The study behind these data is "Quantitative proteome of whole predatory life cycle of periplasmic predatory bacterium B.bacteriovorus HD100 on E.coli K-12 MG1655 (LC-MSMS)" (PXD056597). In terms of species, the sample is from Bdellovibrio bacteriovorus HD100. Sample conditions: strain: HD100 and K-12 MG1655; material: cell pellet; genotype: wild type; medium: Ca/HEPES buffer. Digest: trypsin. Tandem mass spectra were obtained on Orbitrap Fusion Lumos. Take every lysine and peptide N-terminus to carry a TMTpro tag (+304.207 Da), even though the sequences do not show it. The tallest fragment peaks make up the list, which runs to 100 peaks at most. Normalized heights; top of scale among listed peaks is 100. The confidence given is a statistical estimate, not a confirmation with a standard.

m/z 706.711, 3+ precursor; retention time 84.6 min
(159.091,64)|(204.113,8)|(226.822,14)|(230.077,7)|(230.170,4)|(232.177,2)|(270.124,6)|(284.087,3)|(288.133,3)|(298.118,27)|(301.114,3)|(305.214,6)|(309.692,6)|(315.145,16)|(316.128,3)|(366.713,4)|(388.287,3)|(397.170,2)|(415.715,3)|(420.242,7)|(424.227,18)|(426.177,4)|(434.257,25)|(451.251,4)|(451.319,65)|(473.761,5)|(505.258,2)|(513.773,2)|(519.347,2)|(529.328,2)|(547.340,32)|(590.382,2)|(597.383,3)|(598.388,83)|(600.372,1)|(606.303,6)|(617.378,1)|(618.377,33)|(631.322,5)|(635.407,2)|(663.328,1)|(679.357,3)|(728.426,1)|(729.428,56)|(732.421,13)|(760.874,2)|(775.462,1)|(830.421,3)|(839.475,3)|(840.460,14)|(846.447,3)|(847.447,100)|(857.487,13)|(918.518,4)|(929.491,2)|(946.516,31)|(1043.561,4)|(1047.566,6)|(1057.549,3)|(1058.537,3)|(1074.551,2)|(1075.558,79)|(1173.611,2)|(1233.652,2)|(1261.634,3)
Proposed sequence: ELANDVEWQMFK
Assignment confidence: high
Other contenders: none close
Mods: only the fixed ones | Monoisotopic mass: 2117.1113 Da | Share of listed intensity explained: 85% | Backbone bonds with an ion: 11 of 11 | From protein: Alpha-beta hydrolase superfamily protein (Bd0201, Q6MR93) | Order not shown by the fragments: none
Fragment annotation: 159.091 is imm W | 230.077 is internal ND | 288.133 is internal EW-CO | 298.118 is internal EW-H2O | 301.114 is internal AND | 305.214 is whole tag | 315.145 is internal WQ | 316.128 is internal EW | 434.257 is b1 | 451.319 is y1 | 513.773 is y5-NH3++ | 519.347 is a2 | 529.328 is b2-H2O | 547.340 is b2 | 590.382 is a3 | 598.388 is y2 | 600.372 is b3-H2O | 618.377 is b3 | 729.428 is y3 | 732.421 is b4 | 830.421 is b5-NH3 | 839.475 is y4-H2O | 840.460 is y4-NH3 | 847.447 is b5 | 857.487 is y4 | 918.518 is a6 | 929.491 is b6-NH3 | 946.516 is b6 | 1043.561 is y5 | 1047.566 is a7 | 1057.549 is b7-H2O | 1058.537 is b7-NH3 | 1075.558 is b7 | 1261.634 is b8